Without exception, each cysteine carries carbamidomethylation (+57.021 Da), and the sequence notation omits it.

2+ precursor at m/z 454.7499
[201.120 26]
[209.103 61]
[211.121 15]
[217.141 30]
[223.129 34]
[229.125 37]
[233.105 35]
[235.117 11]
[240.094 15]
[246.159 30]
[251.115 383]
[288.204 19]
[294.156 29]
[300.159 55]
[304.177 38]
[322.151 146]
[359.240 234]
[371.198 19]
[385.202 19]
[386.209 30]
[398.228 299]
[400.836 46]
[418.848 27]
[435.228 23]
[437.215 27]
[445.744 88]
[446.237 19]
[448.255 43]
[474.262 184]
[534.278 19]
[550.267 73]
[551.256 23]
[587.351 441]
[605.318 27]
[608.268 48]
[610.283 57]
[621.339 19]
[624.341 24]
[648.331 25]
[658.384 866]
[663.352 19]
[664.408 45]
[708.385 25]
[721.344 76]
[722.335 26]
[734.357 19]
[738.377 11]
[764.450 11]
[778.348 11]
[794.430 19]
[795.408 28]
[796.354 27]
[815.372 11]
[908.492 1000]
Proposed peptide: [Acetyl]-AHALDIAR (confidence 99%)
Modifications: acetylation on the N-terminus
Chemical formula: C39H65N13O12
Calculated mass: 907.4876 Da
Matched intensity: 80%
Backbone bonds with an ion: 6 of 7
Observed mass: 907.485 Da
Order not shown by the fragments: A7-R8
Peaks accounted for:
- 209.103: int. HA
- 229.125: y2-NH3
- 233.105: b2-H2O
- 246.159: y2
- 251.115: b2
- 294.156: a3
- 322.151: b3
- 359.240: y3
- 398.228: y7++
- 435.228: b4
- 437.215: int. HALD
- 445.744: prec-H2O++
- 446.237: prec-NH3++
- 474.262: y4
- 550.267: b5
- 587.351: y5
- 658.384: y6
- 663.352: b6
- 908.492: prec

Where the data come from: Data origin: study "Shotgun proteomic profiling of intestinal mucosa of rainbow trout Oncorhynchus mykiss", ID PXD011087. Organism(s): Oncorhynchus mykiss. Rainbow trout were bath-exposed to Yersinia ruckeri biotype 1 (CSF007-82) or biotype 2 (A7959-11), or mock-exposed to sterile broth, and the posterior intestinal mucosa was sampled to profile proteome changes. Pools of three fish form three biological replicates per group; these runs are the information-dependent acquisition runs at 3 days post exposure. Conditions of this sample: material: posterior intestinal mucosa; treatment: mock exposure (sterile tryptic soya broth); time: 3 days post exposure; extract: FASP tryptic digest. Enzyme: trypsin. Note that the instrument was TripleTOF 5600.